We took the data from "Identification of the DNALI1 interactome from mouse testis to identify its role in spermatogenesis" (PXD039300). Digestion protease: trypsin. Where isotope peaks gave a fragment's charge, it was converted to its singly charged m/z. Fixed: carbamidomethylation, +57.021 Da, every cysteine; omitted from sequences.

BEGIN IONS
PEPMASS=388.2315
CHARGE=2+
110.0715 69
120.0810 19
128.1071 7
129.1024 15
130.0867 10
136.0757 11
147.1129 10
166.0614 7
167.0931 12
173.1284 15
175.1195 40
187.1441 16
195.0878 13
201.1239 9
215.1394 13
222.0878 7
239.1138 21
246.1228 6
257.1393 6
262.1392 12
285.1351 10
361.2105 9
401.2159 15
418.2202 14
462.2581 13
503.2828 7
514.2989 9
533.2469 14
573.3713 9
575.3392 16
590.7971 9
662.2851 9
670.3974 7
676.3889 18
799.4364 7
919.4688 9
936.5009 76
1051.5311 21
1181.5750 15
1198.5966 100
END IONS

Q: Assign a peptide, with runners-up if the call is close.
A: VTLTVDK
Probability: 99%

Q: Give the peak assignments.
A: 129.1024 -> y1-H2O, 130.0867 -> y1-NH3, 147.1129 -> y1, 173.1284 -> a2, 201.1239 -> b2, 262.1392 -> y2, 361.2105 -> y3, 462.2581 -> y4, 575.3392 -> y5, 676.3889 -> y6

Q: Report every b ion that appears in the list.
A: b2.

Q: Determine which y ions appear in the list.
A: y1, y2, y3, y4, y5 and y6.

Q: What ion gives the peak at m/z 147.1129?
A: m/z 147.1129 = y1; the last residue (K), charge 1+.